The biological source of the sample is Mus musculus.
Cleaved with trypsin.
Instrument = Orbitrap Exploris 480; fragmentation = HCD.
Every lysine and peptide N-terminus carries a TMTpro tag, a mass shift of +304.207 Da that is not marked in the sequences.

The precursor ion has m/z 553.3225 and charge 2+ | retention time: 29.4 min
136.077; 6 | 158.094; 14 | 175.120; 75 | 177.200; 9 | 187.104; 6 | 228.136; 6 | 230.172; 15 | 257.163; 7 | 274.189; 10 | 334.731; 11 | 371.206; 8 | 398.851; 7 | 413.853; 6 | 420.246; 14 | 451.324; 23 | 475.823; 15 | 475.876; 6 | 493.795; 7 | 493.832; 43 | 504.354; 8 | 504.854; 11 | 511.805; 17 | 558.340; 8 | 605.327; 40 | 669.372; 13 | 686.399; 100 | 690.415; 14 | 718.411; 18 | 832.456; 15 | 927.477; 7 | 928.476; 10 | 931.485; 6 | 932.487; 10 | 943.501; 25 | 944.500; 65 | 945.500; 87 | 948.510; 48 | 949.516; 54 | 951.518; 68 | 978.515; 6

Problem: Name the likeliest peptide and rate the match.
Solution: DQGINVR
Estimated confidence: high

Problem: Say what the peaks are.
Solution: y1-NH3 at 158.094, y1 at 175.120, y2-NH3 at 257.163, y2 at 274.189, y3-NH3 at 371.206, b1 at 420.246, y5 at 558.340, b3 at 605.327, y6-NH3 at 669.372, y6 at 686.399, a4 at 690.415, b4 at 718.411, b5 at 832.456

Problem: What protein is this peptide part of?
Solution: Epsin-2 (Epn2, Q8CHU3), residues 118 to 124.